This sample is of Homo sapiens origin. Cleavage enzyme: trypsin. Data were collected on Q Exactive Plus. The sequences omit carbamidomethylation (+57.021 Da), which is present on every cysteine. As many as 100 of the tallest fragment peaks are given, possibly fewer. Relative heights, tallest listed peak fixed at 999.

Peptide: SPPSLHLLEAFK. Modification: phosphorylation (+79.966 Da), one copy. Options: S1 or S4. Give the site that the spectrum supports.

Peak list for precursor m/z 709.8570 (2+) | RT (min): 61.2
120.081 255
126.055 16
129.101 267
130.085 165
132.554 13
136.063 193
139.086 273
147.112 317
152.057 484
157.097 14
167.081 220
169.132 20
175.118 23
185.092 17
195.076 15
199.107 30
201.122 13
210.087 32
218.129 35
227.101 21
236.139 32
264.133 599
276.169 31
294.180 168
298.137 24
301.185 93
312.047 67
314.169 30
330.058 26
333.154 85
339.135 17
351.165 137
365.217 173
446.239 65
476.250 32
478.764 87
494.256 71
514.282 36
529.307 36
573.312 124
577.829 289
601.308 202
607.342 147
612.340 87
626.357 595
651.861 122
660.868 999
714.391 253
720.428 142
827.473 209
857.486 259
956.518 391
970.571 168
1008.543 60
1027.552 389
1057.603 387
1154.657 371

It is on S1, making the peptide S[Phospho]PPSLHLLEAFK. The site that agrees with y11^2 at 626.357, y9 at 1057.603 and y10 at 1154.657 is S1 and not S4.

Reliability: almost certain
What each peak is:
ion	m/z
imm F	120.081
y1-H2O	129.101
y1-NH3	130.085
y1	147.112
int. PS-CO	157.097
b2-H3PO4	167.081
int. PS	185.092
int. SL	201.122
b3-H3PO4	264.133
y2-H2O	276.169
y2	294.180
int. LEA	314.169
b4-H3PO4	351.165
y3	365.217
y4-H2O	476.250
b9-H3PO4^2	478.764
y4	494.256
b10-H3PO4^2	514.282
y9^2	529.307
y10^2	577.829
b6-H3PO4	601.308
y5	607.342
y11^2	626.357
p-H3PO4^2	660.868
b7-H3PO4	714.391
y6	720.428
b8-H3PO4	827.473
y7	857.486
b9-H3PO4	956.518
y8	970.571
b10-H3PO4	1027.552
y9	1057.603
y10	1154.657